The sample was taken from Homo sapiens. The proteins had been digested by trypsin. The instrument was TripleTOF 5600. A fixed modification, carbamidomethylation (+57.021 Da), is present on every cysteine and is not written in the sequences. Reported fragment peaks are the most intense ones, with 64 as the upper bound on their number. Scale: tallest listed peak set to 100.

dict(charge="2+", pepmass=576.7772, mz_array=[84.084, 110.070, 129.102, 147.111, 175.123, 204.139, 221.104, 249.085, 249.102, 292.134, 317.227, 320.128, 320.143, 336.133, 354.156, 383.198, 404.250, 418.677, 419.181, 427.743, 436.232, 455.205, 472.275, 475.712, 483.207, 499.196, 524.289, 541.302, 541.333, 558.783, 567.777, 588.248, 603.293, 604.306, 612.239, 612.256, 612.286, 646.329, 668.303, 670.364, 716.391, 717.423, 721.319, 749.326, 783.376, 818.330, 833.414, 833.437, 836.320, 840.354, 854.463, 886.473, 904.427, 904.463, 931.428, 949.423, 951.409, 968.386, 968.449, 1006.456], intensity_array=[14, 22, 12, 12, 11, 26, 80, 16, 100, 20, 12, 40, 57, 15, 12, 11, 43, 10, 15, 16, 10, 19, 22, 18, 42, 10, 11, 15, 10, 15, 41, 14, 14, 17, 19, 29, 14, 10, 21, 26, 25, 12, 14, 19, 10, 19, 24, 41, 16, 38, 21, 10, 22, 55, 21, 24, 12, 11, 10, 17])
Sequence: (pyro)-QHAYEHSLGK (prob. 0.99)
Modifications: cyclisation to pyroglutamate on the N-terminus | Formula: C51H73N15O16 | Mass error: +3.4 ppm | Matched intensity: 53% | Backbone bonds with an ion: 8 of 9 | Source protein: Perilipin-3 (PLIN3, O60664) | Protein positions: 248-257 | Organism: Homo sapiens | Precursor neutral mass: 1151.540 Da
Ion assignments: 110.07 is imm(H), 129.10 is y1-18, 147.11 is y1, 204.14 is y2, 221.10 is a2, 249.10 is b2, 320.14 is b3, 404.25 is y4, 418.68 is b7^2+, 455.21 is a4, 483.21 is b4, 524.29 is y5-17, 541.30 is y5, 567.78 is prec-18^2+, 612.24 is b5, 670.36 is y6, 818.33 is b7-18, 833.41 is y7, 836.32 is b7, 904.46 is y8, 931.43 is b8-18, 949.42 is b8, 1006.46 is b9